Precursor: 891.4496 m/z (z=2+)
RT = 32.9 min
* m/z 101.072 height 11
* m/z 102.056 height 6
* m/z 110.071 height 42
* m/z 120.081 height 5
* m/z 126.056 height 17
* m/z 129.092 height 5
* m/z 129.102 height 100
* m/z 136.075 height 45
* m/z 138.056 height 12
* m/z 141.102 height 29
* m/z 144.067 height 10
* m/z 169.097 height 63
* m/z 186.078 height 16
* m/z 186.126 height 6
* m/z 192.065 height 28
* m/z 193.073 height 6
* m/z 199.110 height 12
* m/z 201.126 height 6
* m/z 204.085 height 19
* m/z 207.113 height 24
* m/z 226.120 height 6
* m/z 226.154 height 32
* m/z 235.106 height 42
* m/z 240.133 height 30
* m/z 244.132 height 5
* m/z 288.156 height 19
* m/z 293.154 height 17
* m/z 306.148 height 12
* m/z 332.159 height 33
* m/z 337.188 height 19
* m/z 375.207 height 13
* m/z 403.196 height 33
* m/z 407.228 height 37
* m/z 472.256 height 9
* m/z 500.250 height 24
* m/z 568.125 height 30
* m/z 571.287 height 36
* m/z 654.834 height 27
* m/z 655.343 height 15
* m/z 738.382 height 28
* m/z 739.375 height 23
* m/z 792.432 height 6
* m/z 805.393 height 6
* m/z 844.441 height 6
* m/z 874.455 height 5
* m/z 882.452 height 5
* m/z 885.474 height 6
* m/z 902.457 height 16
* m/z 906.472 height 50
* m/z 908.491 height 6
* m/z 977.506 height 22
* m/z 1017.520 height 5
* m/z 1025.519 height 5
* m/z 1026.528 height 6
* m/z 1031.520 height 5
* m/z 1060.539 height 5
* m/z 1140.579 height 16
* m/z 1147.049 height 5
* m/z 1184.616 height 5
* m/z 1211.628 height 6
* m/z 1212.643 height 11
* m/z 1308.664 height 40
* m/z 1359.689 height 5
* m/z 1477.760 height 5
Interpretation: AYAPAPAYAPAPAYPKY
Reliability: 99%
Other possibilities: none
Elemental formula: C88H120N18O22
Calculated mass: 1780.8825 Da
Error: +1.2 ppm
Bond coverage: 10 of 16
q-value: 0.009
Neutral mass: 1780.885 Da
Residues whose order the peaks leave open: A1-Y2, P10-A11, P12-Y14, P15-Y17
Fragment annotation: Y immonium (136.075), a2+ (207.113), b2+ (235.106), internal-APA (240.133), y2-NH3+ (293.154), b3+ (306.148), internal-YAP (332.159), internal-APAP (337.188), b4+ (403.196), y3+ (407.228), internal-PAPAY (500.250), b6+ (571.287), y12++ (654.834), y6+ (738.382), b8+ (805.393), precursor-H2O++ (882.452), y8+ (906.472), y9+ (977.506), y10+ (1140.579), y11+ (1211.628), y12+ (1308.664)

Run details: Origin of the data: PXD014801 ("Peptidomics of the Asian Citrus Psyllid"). The sample material stems from Diaphorina citri. Digestion: none; peptides measured without protease treatment. MS instrument: Orbitrap Fusion Lumos.